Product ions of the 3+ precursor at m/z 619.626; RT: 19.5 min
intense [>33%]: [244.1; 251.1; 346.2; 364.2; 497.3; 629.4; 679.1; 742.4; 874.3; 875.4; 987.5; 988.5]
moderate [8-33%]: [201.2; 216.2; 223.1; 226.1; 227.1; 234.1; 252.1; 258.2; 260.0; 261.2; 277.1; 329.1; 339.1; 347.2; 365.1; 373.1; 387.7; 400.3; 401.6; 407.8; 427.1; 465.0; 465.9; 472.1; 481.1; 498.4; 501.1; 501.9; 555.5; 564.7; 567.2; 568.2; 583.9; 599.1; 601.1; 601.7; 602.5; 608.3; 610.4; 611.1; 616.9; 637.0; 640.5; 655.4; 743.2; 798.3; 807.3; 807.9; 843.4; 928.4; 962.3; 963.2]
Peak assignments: 400.3 = y3 +PRK, 497.3 = y4 +P, 655.4 = y6 +SA, 742.4 = y7 +S, 928.4 = y9 +GE, 465.0 = y9++, 629.4 = y12++ +EAE, 679.1 = y13++ +V, 743.2 = y14++ +Q, 807.3 = y15++ +E, 244.1 = b2 +DQ, 373.1 = b3 +E, 501.1 = b4 +Q, 251.1 = b4++, 601.7 = b11++, 226.1 = b2-H2O, 227.1 = b2-NH3, 216.2 = a2, 498.4 = y4 isotope
Ranking:
1. DQEQVEAEGESSAPPRK: 0.99
Mods: none
Calculated monoisotopic mass: 1855.8548 Da
Matched intensity: 35%
Bond coverage: 9 of 16
From protein: DET1- and DDB1-associated protein 1 (Dda1, Q9D9Z5)
Organism: Mus musculus
Observed mass: 1855.856 Da

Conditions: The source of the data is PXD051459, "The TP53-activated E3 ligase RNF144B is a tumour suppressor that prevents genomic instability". Species sampled: Mus musculus. Sample conditions: material: oncogene-expressing (E1A, HRas G12V) mouse embryonic fibroblasts; genotype: Rnf144b knockdown (shRNA); medium: DMEM with 10% FBS. Digestion of the proteins employed trypsin. Acquisition details: instrument Orbitrap Eclipse, fragmentation HCD. MS2 resolution: low (0.5 m/z tolerance).